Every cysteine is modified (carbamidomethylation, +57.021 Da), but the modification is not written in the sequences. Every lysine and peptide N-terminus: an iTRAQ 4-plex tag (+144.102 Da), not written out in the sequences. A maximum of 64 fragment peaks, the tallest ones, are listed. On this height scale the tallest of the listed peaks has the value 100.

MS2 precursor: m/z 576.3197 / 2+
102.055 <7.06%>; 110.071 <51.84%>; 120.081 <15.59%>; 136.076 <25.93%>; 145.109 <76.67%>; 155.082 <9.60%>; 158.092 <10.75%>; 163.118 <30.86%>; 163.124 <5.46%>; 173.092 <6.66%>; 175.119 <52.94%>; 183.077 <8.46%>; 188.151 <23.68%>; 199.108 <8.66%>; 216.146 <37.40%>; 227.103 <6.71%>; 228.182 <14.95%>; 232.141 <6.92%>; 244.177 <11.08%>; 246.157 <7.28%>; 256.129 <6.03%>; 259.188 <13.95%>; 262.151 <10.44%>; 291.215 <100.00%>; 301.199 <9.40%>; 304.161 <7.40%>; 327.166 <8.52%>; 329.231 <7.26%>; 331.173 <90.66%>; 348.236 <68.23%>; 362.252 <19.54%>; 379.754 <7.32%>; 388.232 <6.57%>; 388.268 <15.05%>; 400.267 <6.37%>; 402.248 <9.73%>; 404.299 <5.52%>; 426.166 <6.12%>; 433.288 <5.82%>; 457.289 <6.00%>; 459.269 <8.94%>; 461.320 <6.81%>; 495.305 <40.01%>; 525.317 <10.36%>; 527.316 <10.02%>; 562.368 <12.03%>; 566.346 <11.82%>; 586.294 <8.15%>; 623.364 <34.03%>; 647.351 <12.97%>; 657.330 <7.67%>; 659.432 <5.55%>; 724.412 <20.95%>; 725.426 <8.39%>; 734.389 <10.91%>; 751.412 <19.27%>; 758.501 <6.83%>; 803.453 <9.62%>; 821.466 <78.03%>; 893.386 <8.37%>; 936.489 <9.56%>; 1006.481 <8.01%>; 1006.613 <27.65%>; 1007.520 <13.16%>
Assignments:
* 291.215 = y(1) +K
* 348.236 = y(2) +G
* 495.305 = y(3) +F
* 566.346 = y(4) +A
* 623.364 = y(5) +G
* 724.412 = y(6) +T
* 821.466 = y(7) +P
* 936.489 = y(8) +D
* 216.146 = b(1) +A
* 331.173 = b(2) +D
* 586.294 = b(5) +PTG
* 657.330 = b(6) +A
* 803.453 = y(7)-H2O
* 188.151 = a(1)
* 199.108 = internal PT
* 256.129 = internal PTG
* 327.166 = internal PTGA
* 120.081 = imm F
* 145.109 = intact tag
Rank 1: ADPTGAFGK
Assignment confidence: very high, 99%
Mods: only the fixed ones; Theoretical neutral mass: 1150.6226 Da; Cleavages seen: 8 of 8; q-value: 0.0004; Species: Mus musculus; Observed mass: 1150.625 Da; Termini: one end was not made by the enzyme; Residues whose order the peaks leave open: none

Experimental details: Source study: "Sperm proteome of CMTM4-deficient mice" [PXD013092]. The sample was obtained from Mus musculus. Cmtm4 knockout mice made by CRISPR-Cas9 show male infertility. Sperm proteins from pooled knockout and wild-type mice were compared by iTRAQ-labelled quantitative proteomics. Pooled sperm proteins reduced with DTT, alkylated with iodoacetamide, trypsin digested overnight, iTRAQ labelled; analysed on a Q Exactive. Conditions of this sample: material: sperm; itraq mix: Cmtm4 knockout and wild type. The proteins were cleaved with trypsin. These spectra were measured on Q Exactive.